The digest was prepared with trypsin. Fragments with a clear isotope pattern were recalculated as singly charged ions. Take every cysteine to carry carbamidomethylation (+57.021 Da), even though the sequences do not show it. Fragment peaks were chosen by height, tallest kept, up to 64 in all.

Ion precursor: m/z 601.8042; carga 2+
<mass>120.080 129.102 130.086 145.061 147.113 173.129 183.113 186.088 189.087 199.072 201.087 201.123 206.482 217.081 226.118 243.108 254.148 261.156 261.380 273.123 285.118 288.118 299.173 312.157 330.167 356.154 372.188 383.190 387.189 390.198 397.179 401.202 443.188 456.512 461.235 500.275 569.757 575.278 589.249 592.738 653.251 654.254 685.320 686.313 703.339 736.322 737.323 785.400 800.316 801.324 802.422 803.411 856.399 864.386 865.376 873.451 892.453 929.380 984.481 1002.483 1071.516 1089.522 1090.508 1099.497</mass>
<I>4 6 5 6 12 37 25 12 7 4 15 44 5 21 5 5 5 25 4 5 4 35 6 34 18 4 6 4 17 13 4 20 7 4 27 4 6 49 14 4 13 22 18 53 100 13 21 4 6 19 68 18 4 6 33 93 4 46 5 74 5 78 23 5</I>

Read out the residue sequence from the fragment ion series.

The 2+ precursor ion, m/z 601.8042, has neutral mass 1201.594 Da.

Series: y; read from: C-terminus; start: water plus a proton (19.018):
y1 147.113: +128.095 = K
y2 261.156: +114.043 = N
y3 390.198: +129.042 = E
y4 461.235: +71.037 = A
y5 575.278: +114.043 = N
y6 703.339: +128.061 = Q
y8 873.451: +170.112 = perhaps A + V, or G + L/I (order unknown)
y9 1002.483: +129.032 = E
y10 1089.522: +87.039 = S
Between the last y ion and the whole peptide (MH+): 113.08 = L/I

b ions in order from the N-terminus, measured from a proton (1.007):
b2 201.123: +200.116 = perhaps L/I + S, or T + V (order unknown)
b3 330.167: +129.044 = E
b4 401.202: +71.035 = A
b5 500.275: +99.073 = V

Assigned peptide LSEAVQNAENK, theoretical mass 1201.594 Da. The steps do not tell L from I, so the letters chosen there are not shown by the ladders.

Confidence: 99%
Labelled peaks: y6 = 703.339 | y8 = 873.451 | y10 = 1089.522 | y9 = 1002.483 | y6-17 = 686.313 | y5 = 575.278 | b2 = 201.123 | a2 = 173.129 | internal SEA = 288.118 | b3-18 = 312.157 | y4 = 461.235 | y2 = 261.156 | b2-18 = 183.113 | internal SE = 217.081 | b4 = 401.202 | b3 = 330.167 | y6-18 = 685.320 | internal SEAV = 387.189 | internal EA = 201.087 | y3 = 390.198 | internal NA = 186.088 | y1 = 147.113 | internal QNAE = 443.188 | internal SE-28 = 189.087 | y1-18 = 129.102 | y3-18 = 372.188 | internal AVQ = 299.173 | y9-18 = 984.481 | internal QN = 243.108 | y10-18 = 1071.516 | y1-17 = 130.086 | b4-18 = 383.190 | b5 = 500.275 | internal SE-18 = 199.072